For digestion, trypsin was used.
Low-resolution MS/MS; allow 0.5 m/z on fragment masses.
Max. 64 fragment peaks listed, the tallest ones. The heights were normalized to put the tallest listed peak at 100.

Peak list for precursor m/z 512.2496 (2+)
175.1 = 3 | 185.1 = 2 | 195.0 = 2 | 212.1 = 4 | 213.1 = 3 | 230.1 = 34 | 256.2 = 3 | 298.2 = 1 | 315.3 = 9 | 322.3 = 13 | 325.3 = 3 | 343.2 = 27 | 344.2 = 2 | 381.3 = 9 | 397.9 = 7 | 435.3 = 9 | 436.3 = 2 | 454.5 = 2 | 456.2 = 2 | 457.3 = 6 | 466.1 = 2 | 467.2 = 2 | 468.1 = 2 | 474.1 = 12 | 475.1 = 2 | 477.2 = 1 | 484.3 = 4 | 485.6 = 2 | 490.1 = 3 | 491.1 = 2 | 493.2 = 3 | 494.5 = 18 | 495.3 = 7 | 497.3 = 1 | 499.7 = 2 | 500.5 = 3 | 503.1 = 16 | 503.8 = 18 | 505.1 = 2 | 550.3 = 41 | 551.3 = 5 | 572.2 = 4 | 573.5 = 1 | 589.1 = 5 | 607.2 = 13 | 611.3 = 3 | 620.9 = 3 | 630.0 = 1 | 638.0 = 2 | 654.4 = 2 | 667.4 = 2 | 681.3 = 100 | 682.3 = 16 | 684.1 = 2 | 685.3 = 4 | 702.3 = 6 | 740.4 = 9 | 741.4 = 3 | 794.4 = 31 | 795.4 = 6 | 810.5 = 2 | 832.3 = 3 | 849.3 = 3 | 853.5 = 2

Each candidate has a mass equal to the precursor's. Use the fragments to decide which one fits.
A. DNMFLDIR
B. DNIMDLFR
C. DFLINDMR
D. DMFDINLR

Answer: B

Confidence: 99%
Peaks accounted for:
175.1,y1
322.3,y2
435.3,y3
550.3,y4
681.3,y5
794.4,y6
230.1,b2
343.2,b3
474.1,b4
589.1,b5
702.3,b6
849.3,b7
212.1,b2-H2O
325.3,b3-H2O
456.2,b4-H2O
457.3,b4-NH3
572.2,b5-NH3
685.3,b6-NH3
832.3,b7-NH3
315.3,a3
503.1,parent-H2O^2
436.3,y3 isotope
475.1,b4 isotope
551.3,y4 isotope
682.3,y5 isotope
795.4,y6 isotope